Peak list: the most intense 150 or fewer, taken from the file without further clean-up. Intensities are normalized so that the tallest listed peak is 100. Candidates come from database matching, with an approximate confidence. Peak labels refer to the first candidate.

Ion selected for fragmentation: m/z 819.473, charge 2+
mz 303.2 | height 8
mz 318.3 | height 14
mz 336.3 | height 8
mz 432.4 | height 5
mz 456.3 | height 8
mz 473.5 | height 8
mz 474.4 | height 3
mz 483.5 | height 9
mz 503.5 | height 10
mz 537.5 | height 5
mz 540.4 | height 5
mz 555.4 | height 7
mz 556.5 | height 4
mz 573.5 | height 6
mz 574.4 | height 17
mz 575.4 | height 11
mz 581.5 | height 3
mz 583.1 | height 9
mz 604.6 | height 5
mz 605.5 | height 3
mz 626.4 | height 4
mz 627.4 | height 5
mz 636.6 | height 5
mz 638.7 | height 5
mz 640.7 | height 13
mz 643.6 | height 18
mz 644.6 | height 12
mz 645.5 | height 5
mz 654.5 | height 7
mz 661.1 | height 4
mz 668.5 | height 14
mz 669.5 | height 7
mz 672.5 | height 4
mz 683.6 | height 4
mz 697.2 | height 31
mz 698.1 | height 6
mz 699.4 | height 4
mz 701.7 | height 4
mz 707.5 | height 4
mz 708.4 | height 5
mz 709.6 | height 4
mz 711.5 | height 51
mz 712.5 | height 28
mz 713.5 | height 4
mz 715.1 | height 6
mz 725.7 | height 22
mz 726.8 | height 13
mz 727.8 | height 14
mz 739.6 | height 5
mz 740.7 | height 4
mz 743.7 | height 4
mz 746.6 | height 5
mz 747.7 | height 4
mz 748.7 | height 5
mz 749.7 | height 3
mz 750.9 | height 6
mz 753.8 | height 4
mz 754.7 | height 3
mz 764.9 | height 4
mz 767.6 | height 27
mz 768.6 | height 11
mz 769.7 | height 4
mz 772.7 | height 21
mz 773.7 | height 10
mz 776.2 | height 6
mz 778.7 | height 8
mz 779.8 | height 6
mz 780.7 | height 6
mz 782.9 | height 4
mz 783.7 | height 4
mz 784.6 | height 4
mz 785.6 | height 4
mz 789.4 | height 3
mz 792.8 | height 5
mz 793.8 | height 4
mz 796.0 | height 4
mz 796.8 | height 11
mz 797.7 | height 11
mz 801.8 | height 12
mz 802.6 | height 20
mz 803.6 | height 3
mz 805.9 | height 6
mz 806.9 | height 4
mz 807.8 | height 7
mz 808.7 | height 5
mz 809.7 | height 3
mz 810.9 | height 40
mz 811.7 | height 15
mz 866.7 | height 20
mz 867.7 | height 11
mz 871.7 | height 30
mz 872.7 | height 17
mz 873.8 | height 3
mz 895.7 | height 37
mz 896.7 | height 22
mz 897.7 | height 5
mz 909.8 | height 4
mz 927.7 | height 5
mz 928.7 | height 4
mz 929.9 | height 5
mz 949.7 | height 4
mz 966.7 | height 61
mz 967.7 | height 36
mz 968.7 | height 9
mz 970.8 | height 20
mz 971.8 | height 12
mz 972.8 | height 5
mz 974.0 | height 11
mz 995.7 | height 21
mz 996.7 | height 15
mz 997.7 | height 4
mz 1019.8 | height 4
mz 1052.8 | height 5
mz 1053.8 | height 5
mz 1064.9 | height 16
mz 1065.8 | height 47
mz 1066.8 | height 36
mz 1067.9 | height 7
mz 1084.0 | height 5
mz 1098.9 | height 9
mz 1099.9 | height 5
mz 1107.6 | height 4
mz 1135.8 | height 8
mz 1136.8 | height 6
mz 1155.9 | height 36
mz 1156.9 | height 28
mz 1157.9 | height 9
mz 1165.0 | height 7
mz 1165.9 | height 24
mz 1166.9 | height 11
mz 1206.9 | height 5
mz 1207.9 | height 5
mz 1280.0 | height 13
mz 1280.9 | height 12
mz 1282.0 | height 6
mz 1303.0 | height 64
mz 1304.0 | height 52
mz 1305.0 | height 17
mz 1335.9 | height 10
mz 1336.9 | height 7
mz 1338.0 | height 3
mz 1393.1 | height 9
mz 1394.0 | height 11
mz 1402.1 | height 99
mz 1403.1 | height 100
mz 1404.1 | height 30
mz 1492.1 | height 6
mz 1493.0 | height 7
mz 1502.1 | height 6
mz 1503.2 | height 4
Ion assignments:
| m/z | ion |
|---|---|
| 473.5 | y4 |
| 643.6 | y6 +GL |
| 772.7 | y7 +E |
| 871.7 | y8 +V |
| 970.8 | y9 +V |
| 1098.9 | y10 +Q |
| 1155.9 | y11 +G |
| 1303.0 | y12 +F |
| 1402.1 | y13 +V |
| 336.3 | b3 +HVV |
| 483.5 | b4 +F |
| 540.4 | b5 +G |
| 668.5 | b6 +Q |
| 767.6 | b7 +V |
| 866.7 | b8 +V |
| 995.7 | b9 +E |
| 1052.8 | b10 +G |
| 1165.9 | b11 +L |
| 1280.0 | b12 +N |
| 1393.1 | b13 +I |
| 697.2 | b13++ |
| 1492.1 | b14 +V |
| 739.6 | a7 |
| 640.7 | b12++ or a6 |
| 810.9 | parent-H2O++ |
| 669.5 | b6 13C |
| 768.6 | b7 13C |
| 773.7 | y7 13C |
| 867.7 | b8 13C |
| 872.7 | y8 13C |
| 971.8 | y9 13C |
| 996.7 | b9 13C |
| 1099.9 | y10 13C |
| 1156.9 | y11 13C |
| 1166.9 | b11 13C |
| 1280.9 | b12 13C |
| 1304.0 | y12 13C |
| 1403.1 | y13 13C |
Top candidate: HVVFGQVVEGLNIVK, probability 99%
Theoretical neutral mass: 1636.9301 Da
Bonds covered: 13 of 14
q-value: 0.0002
Taxon: Selaginella moellendorffii
Neutral mass: 1636.931 Da
Order taken from the database: H1-V2

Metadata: Source species: Selaginella moellendorffii. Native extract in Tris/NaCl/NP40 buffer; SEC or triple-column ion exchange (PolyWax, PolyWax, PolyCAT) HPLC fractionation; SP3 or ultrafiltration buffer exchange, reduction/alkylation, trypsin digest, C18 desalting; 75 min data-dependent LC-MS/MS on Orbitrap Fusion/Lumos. Experimental condition: run type: fraction series; material: green tissue; extract: native protein extract, size exclusion chromatography; fraction: SEC fraction 05. Protease: trypsin. MS/MS acquired on Orbitrap Fusion Lumos. Low-resolution MS/MS; allow 0.5 m/z on fragment masses.